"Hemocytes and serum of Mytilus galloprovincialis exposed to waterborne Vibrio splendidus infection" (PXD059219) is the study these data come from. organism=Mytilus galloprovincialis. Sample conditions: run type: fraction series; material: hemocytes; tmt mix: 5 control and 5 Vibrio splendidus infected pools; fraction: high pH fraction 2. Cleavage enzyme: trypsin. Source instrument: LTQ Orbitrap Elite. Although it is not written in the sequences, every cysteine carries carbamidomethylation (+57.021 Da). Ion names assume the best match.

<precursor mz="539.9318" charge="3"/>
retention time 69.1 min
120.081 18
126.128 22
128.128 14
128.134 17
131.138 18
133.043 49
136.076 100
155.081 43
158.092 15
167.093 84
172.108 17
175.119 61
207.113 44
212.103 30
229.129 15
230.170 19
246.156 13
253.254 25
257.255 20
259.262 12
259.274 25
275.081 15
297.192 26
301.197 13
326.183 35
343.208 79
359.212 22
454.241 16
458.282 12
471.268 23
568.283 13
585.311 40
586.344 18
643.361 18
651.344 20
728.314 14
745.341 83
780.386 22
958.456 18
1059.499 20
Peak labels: y1 +R (175.119), y2 +A (246.156), y3 +P (343.208), y3 2+ (172.108), y4 +Q (471.268), y5 +N (585.311), y6 +C (745.341), y9 +GGV (958.456), y10 +T (1059.499), y1-NH3 (158.092), y2-NH3 (229.129), y3-NH3 (326.183), y4-NH3 (454.241), y5-NH3 (568.283), y6-NH3 (728.314), a2 (207.113), internal-GP (155.081), internal-GPG (212.103), internal-CN (275.081), C(cam) immonium (133.043), Y immonium (136.076)
Candidate sequences:
- AYGPGLTGGVCNQPAR: secure
Molecular formula: C68H108N22O22S | Monoisotopic mass: 1616.7729 Da | Explained intensity: 63% | Backbone bonds with an ion: 8 of 15 | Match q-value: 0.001 | Stretches of unproven order: A1-L6, G8-V10